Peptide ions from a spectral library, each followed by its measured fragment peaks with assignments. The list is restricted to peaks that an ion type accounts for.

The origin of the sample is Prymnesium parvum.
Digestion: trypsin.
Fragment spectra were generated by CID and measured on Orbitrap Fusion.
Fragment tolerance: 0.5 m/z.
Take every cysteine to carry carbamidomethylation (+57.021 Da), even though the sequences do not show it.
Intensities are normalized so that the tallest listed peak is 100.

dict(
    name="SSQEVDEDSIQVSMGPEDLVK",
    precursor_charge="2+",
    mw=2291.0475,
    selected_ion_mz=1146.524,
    data=[(757.47, 61, "y7"), (975.56, 100, "y9"), (1072.58, 15, "b10-H2O"), (1074.62, 43, "y10"), (1137.72, 18, "precursor-H2O^2"), (1185.67, 21, "y11-NH3"), (1202.74, 93, "y11"), (1218.57, 36, "b11"), (1315.73, 14, "y12"), (1317.61, 80, "b12"), (1404.67, 21, "b13"), (1517.90, 23, "y14"), (1761.77, 34, "y16")]
)
Chance of being right: 0.99

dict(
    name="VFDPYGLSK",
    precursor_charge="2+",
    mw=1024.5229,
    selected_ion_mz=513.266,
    data=[(219.15, 42, "a2"), (229.14, 18, "b2-H2O"), (234.16, 3, "y2"), (247.17, 41, "b2"), (362.19, 33, "b3"), (381.27, 7, "y7-H2O^2"), (390.24, 2, "y7^2"), (504.23, 4, "precursor-H2O^2"), (664.42, 43, "y6"), (665.39, 15, "y6 M+1"), (779.44, 100, "y7"), (780.41, 44, "y7 M+1"), (792.41, 5, "b7"), (793.38, 1, "b7 M+1"), (926.54, 6, "y8"), (927.55, 4, "y8 M+1")]
)
Chance of being right: 0.99

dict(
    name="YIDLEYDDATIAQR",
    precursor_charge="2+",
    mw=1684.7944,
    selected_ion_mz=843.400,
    data=[(374.20, 35, "y3 or b3-H2O"), (392.30, 17, "b3"), (487.30, 25, "y4 or b4-H2O"), (588.24, 20, "y5"), (634.33, 28, "b5"), (659.26, 18, "y6"), (774.36, 16, "y7"), (797.39, 30, "b6"), (834.37, 73, "precursor-H2O^2"), (889.37, 32, "y8"), (1027.48, 34, "b8"), (1052.56, 100, "y9"), (1181.49, 55, "y10"), (1294.65, 40, "y11"), (1312.48, 23, "b11"), (1409.73, 39, "y12")]
)
Chance of being right: 0.99

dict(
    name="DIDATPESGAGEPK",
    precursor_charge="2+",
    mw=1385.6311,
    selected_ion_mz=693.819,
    data=[(229.21, 6, "b2"), (244.20, 6, "y2"), (344.13, 10, "b3"), (415.19, 15, "b4"), (430.20, 9, "y4"), (488.20, 17, "a5"), (498.27, 18, "b5-H2O"), (516.29, 36, "b5"), (558.32, 7, "y6"), (684.84, 64, "precursor-H2O^2"), (757.31, 5, "y8-NH3"), (871.43, 100, "y9"), (872.54, 8, "y9 M+1"), (972.44, 23, "y10"), (1043.43, 25, "y11"), (1044.28, 13, "y11 M+1"), (1143.41, 11, "b12"), (1158.59, 10, "y12")]
)
Chance of being right: 0.99